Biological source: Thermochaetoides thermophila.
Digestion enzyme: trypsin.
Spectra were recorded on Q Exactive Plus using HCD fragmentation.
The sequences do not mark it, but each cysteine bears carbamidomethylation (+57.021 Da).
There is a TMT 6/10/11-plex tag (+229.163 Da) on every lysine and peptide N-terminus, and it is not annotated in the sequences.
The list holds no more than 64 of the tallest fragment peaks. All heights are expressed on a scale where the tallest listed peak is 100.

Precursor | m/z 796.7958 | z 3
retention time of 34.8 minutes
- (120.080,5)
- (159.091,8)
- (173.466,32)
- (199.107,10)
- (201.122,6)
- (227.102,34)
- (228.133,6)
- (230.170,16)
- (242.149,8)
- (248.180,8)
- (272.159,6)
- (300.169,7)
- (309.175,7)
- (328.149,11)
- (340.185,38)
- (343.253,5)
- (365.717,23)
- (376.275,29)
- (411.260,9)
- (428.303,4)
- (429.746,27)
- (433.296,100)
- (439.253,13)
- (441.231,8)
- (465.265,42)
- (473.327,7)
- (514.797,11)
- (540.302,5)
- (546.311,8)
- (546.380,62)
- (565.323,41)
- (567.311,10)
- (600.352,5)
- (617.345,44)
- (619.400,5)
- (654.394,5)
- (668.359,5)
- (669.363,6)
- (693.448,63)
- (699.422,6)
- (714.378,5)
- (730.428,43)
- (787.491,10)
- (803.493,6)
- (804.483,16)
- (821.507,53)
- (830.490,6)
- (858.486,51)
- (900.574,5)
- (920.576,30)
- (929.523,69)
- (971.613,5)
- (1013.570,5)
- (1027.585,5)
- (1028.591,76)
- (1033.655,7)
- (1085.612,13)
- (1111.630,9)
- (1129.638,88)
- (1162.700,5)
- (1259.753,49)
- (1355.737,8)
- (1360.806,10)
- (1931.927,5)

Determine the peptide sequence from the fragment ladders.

The precursor ion at m/z 796.7958 carries charge 3+, so its neutral mass is 2387.366 Da.

y-ion series, C-terminus onward, starting at 19.018 (water plus a proton):
y1 376.275: +357.257 = K(+229.16)
y2 433.296: +57.021 = G
y3 546.380: +113.084 = L/I
y4 693.448: +147.068 = F
y5 821.507: +128.059 = Q
y6 920.576: +99.069 = V
y7 1033.655: +113.079 = L/I
y8 1162.700: +129.045 = E
y9 1259.753: +97.053 = P
y10 1360.806: +101.053 = T
Mass difference, last y ion to MH+: 1027.57 = residues left unassigned

Starting from a proton (1.007), the b series reads from the N-terminus:
b? 546.311: +545.304 = a gap that could be C(+57.02) + R, after taking off the terminal +229.16
b? 617.345: +71.034 = A
b? 730.428: +113.083 = L/I
b? 858.486: +128.058 = Q
b? 929.523: +71.037 = A
b? 1028.591: +99.068 = V
b? 1129.638: +101.047 = T
b? 1355.737: +226.099 = a gap that could be E + P

That gives [545.304]ALQAVTPELVQFLGK; these steps do not settle the rest. Any L could be I.

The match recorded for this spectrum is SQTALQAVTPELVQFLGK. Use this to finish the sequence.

(+229.16)-SQT accounts for the 545.304 gap (calc. 545.301).
The whole peptide comes to 2387.383 Da, against 2387.366 measured.

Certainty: 0.90
Explained peaks:
F immonium 120.080
internal TP 199.107
internal VT 201.122
internal PE 227.102
internal VQ 228.133
intact tag 230.170
internal LQ 242.149
internal AVT 272.159
internal TPE 328.149
internal PEL 340.185
y1 376.275
y5(2+) 411.260
y2 433.296
internal PELV 439.253
internal TPEL 441.231
b3 546.311
y3 546.380
internal PELVQ 567.311
b4 617.345
y4 693.448
internal PELVQF 714.378
b5 730.428
y5-17 804.483
y5 821.507
a6 830.490
b6 858.486
y6 920.576
b7 929.523
y17-18(2+) 1027.585
b8 1028.591
y7 1033.655
b9-18 1111.630
b9 1129.638
y8 1162.700
y9 1259.753
b11 1355.737
y10 1360.806